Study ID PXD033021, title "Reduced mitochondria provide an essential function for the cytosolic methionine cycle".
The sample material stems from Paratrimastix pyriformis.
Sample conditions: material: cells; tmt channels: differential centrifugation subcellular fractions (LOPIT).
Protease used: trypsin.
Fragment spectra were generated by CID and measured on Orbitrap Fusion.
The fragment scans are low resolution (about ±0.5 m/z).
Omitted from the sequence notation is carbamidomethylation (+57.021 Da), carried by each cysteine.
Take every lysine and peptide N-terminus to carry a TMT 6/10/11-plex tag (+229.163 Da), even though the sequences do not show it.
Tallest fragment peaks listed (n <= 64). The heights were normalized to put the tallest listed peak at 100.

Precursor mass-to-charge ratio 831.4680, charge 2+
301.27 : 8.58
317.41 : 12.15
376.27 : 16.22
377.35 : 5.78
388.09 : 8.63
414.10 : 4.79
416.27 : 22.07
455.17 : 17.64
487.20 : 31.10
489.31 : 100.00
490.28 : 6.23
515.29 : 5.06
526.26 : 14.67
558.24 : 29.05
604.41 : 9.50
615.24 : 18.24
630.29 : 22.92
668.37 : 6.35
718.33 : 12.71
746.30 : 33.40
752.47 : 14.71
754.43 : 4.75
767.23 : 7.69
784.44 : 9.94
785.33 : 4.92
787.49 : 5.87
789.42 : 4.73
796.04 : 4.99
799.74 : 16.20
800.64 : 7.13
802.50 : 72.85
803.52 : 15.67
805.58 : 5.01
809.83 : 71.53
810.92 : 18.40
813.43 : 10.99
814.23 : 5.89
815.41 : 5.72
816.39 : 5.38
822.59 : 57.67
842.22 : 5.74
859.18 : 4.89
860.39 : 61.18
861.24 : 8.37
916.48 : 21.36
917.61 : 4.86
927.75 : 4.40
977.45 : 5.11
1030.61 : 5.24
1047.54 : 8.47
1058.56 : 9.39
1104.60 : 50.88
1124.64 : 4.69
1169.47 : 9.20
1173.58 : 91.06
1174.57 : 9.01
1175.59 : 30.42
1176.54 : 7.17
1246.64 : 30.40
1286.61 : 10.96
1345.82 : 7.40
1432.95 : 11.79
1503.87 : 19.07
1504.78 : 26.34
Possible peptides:
1. SVAAGMNPTDLK (0.99)
Modifications: only the fixed ones
Molecular formula: C66[13C]8H126N16[15N]2O22S
Precursor error: -0.6 ppm
Matched intensity: 67%
Cleavages seen: 10 of 11
Source protein: Chaperonin 60 (PAPYR_10635, B0F464)
Protein positions: 121-132
Measured neutral mass: 1660.921 Da
Order taken from the database: P8-T9
Fragment ions: 376.27: y_1 | 377.35: y_1 isotope | 416.27: b_2 | 487.20: b_3 | 489.31: y_2 | 490.28: y_2 isotope | 515.29: y_7-18(2+) | 558.24: b_4 | 604.41: y_3 | 615.24: b_5 | 718.33: a_6 | 746.30: b_6 | 784.44: y_5-18 | 802.50: y_5 | 803.52: y_5 isotope | 822.59: p-18(2+) | 860.39: b_7 | 861.24: b_7 isotope | 916.48: y_6 | 917.61: y_6 isotope | 1047.54: y_7 | 1058.56: b_9 | 1104.60: y_8 | 1173.58: b_10 | 1174.57: b_10 isotope | 1175.59: y_9 | 1176.54: y_9 isotope | 1246.64: y_10 | 1286.61: b_11 | 1345.82: y_11